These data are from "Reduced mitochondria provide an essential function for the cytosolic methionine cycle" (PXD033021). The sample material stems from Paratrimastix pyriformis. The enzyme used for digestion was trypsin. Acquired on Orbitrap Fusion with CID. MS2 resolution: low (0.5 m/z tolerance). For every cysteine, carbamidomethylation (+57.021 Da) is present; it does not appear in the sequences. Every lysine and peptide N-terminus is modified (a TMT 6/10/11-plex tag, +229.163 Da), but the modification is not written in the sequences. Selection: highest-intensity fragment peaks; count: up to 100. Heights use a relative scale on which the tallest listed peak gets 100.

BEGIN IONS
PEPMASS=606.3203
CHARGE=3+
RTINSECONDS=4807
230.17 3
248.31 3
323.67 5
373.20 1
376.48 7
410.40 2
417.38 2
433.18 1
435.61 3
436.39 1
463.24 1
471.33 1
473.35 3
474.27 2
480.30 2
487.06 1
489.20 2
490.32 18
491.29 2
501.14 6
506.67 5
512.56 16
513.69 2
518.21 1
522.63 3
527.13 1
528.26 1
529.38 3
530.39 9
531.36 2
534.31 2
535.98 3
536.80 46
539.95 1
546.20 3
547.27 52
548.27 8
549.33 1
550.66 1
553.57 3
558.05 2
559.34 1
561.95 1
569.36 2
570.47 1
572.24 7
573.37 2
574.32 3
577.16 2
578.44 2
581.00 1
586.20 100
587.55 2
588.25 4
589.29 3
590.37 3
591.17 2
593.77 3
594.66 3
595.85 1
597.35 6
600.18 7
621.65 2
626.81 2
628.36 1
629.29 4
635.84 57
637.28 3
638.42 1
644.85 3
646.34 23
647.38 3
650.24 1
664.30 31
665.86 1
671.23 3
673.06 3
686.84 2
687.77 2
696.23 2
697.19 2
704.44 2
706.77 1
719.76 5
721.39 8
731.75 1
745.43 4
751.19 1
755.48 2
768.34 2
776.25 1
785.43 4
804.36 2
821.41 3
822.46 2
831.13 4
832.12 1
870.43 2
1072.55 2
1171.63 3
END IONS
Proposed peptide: HCN[Deamidated]LDMAVVGNK
Assignment confidence: 0.95
Monoisotopic mass: 1815.9377 Da | Share of listed intensity explained: 65% | Cleavages seen: 7 of 11 | Taxon: Paratrimastix pyriformis | Order taken from the database: H1-N3, L4-M6
Fragment matches:
490.32 → y2
547.27 → y3
646.34 → y4
323.67 → y4^2
745.43 → y5
588.25 → y9^2
501.14 → b6^2
1072.55 → b7
536.80 → b7^2
1171.63 → b8
586.20 → b8^2
635.84 → b9^2
664.30 → b10^2
721.39 → b11^2
530.39 → y3-NH3
491.29 → y2 iso1
531.36 → y3-NH3 iso1
548.27 → y3 iso1
647.38 → y4 iso1